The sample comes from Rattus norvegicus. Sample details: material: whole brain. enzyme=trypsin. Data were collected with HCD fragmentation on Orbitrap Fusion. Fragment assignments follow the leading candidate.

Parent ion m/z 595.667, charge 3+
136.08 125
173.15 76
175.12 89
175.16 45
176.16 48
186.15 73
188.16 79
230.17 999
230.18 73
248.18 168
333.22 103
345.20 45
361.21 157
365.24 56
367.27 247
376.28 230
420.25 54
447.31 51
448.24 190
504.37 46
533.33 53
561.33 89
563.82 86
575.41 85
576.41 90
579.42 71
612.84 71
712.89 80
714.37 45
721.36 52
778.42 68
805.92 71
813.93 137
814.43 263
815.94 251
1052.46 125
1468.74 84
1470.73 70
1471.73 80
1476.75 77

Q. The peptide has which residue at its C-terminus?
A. K, lysine.

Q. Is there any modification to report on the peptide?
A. Yes; a TMT 6/10/11-plex tag on the N-terminus, carbamidomethylation on C4, a TMT 6/10/11-plex tag on K8 and a TMT 6/10/11-plex tag on K9.

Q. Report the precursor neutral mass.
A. Computed: 1783.979 Da. Method: (m/z − 1.00728) × 3.

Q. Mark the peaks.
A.
- 230.17: tag ion
- 333.22: a1
- 361.21: b1
- 367.27: y2++
- 376.28: y1
- 420.25: a2
- 448.24: b2
- 533.33: a3
- 561.33: b3
- 612.84: y6++
- 712.89: y8++
- 721.36: b4
- 1052.46: b7

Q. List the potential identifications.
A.
  [+229.1629]-MSIC[+57.0215]SEDK[+229.1629]K[+229.1629]	99%

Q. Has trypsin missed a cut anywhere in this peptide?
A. Cleavage did not occur after K8; the total is 1.